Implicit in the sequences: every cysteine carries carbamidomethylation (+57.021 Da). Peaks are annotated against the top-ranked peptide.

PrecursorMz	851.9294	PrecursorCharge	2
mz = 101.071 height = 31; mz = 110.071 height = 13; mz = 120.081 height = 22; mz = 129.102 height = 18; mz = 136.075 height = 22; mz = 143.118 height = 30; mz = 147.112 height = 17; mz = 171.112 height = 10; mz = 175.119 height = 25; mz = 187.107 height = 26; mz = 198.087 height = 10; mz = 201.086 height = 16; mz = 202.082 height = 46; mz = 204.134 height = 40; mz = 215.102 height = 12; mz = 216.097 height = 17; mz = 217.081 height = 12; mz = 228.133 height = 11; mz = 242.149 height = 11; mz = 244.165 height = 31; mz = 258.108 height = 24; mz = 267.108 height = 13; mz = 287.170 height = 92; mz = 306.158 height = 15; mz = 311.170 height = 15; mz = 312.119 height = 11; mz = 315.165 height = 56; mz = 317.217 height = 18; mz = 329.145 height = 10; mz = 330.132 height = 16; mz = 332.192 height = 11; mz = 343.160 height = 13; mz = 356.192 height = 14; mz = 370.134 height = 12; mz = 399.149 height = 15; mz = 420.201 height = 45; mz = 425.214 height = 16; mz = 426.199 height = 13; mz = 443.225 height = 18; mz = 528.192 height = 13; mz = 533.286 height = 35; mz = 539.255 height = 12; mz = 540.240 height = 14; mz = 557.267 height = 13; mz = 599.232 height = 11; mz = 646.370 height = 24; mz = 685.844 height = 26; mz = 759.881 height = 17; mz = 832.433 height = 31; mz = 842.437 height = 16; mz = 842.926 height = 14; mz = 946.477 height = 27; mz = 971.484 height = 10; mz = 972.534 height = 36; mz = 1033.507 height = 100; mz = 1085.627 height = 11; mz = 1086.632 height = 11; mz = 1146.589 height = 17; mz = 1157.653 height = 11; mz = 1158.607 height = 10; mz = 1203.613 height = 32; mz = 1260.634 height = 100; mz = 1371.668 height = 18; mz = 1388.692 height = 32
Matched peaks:
175.12	y1 +R
306.16	y2 +M
420.20	y3 +N
533.29	y4 +I
646.37	y5 +I
832.43	y7 +GE
946.48	y8 +N
1033.51	y9 +S
1146.59	y10 +I
1203.61	y11 +G
1260.63	y12 +G
1388.69	y13 +Q
202.08	b3 +SGG
315.17	b4 +I
443.23	b5 +Q
557.27	b7 +GG
1371.67	y13-NH3
685.84	y13-H2O^2
425.21	b5-H2O
426.20	b5-NH3
539.26	b7-H2O
540.24	b7-NH3
287.17	a4
842.93	parent-H2O^2
143.12	int GI-CO
171.11	int GI
228.13	int IN
242.15	int IQ
356.19	int GGIQ
101.07	immonium Q
Rank 1: SGGIQGGISNGEIINMR (prob. 0.99)
PTMs: none; Chemical formula: C69H119N23O25S; Calculated monoisotopic mass: 1701.8468 Da; Mass error: -1.5 ppm; Intensity explained: 62%; Bonds covered: 13 of 16; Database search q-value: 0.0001; Residues whose order the peaks leave open: S1-G3, G11-E12

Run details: In terms of species, the sample is from Arabidopsis thaliana. Conditions of this sample: material: anthers; time: flower stage 12-15; genotype: wild type; extract: anti-FLAG immunoprecipitation. Protease used: trypsin. Precursors were fragmented using HCD; instrument: LTQ.